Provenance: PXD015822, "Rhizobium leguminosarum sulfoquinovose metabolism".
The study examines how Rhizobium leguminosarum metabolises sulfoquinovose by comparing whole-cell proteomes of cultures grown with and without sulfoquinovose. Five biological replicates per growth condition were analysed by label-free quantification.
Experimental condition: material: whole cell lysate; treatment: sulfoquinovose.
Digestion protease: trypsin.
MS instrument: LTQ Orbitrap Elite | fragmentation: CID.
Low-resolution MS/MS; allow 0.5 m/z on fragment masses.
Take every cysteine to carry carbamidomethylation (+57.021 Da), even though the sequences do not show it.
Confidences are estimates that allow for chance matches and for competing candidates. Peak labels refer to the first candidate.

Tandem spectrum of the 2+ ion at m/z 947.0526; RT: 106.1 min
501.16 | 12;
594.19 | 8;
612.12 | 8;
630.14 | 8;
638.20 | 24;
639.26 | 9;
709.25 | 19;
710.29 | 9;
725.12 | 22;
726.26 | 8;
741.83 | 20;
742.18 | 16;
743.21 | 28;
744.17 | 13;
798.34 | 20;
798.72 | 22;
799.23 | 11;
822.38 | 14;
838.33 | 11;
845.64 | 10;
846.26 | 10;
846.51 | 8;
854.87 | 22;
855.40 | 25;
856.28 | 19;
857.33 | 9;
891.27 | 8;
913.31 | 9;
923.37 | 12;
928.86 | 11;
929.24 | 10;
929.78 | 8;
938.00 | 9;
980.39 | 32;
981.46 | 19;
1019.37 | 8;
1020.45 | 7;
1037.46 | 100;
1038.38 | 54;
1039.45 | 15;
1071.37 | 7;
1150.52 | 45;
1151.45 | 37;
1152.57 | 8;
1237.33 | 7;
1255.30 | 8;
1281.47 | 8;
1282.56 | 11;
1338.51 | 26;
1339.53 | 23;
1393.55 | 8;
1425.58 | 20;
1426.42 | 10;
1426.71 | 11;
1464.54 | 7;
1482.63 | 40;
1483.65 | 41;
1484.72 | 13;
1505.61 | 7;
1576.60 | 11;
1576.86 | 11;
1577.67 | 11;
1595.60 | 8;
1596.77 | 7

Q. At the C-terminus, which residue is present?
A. Lysine (K)

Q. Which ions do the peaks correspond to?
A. 1037.46 [y11] | 1038.38 [y11+i] | 1150.52 [y12] | 1483.65 [y16+i] | 1482.63 [y16] | 1151.45 [y12+i] | 980.39 [y10] | 743.21 [b8] | 1338.51 [y14] | 638.20 [y6] | 1339.53 [y14+i] | 854.87 [y18^2] | 725.12 [b8-H2O] | 1425.58 [y15] | 741.83 [y16^2] | 798.34 [y17^2] | 709.25 [y7] | 856.28 [b9] | 981.46 [y10+i] | 822.38 [y8] | 744.17 [b8+i] | 501.16 [y5] | 923.37 [y9] | 1576.60 [b17] | 838.33 [b9-H2O] | 1426.42 [y15+i] | 938.00 [prec-H2O^2] | 710.29 [y7+i] | 913.31 [b10] | 857.33 [b9+i] | 639.26 [y6+i] | 594.19 [b7-H2O] | 1281.47 [y13] | 1019.37 [y11-H2O] | 1595.60 [y17] | 612.12 [b7] | 726.26 [b8-H2O+i] | 1596.77 [y17+i] | 1505.61 [b16] | 1464.54 [y16-H2O] | 1071.37 [b12]

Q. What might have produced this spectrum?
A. IALIGSGMIGGTLAHLAGLK
Confidence in the match: confident

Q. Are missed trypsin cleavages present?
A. Missed cleavages: none.

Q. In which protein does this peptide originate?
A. Malate dehydrogenase (mdh, B5ZSS0, Rhizobium leguminosarum), residues 6 to 25.

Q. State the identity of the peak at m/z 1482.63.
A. You are looking at y16 at m/z 1482.63, which corresponds to the last 16 residues (GSGMIGGTLAHLAGLK), charge 1+.